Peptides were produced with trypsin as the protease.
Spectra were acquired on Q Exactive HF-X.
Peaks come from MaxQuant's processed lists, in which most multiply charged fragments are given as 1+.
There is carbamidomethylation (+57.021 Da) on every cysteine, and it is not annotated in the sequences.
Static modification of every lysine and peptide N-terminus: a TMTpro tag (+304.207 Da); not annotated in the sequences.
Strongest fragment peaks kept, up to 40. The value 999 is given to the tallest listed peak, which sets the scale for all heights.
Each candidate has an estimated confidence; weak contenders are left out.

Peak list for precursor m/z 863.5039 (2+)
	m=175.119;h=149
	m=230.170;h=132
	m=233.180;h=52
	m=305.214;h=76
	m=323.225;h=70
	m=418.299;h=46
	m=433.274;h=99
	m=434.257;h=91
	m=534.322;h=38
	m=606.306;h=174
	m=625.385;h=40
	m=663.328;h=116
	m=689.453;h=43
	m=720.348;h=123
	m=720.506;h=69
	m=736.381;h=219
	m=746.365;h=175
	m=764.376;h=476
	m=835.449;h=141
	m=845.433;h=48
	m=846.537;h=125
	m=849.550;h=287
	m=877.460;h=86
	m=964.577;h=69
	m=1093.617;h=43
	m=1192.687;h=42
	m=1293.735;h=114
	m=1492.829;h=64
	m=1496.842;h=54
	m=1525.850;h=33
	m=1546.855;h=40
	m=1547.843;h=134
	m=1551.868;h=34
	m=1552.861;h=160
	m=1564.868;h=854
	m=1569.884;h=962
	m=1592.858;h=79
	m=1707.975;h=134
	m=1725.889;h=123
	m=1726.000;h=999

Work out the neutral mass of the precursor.
M = (m/z − 1.00728) × 2 = 1724.993 Da.

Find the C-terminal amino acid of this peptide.
Arginine, R.

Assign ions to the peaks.
175.119 (y1) | 720.506 (y3) | 849.550 (y4) | 964.577 (y5) | 1093.617 (y6) | 1192.687 (y7) | 1293.735 (y8) | 433.274 (b1) | 534.322 (b2) | 877.460 (b5) | 1726.000 (precursor) | 305.214 (tag ion)

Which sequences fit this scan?
QTVEDEKLR (0.99)

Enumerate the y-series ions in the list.
y1, y3, y4, y5, y6, y7 and y8.

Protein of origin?
Heat shock-related 70 kDa protein 2 (HSPA2, P54652), residues 554 to 562.

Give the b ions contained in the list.
b1, b2 and b5.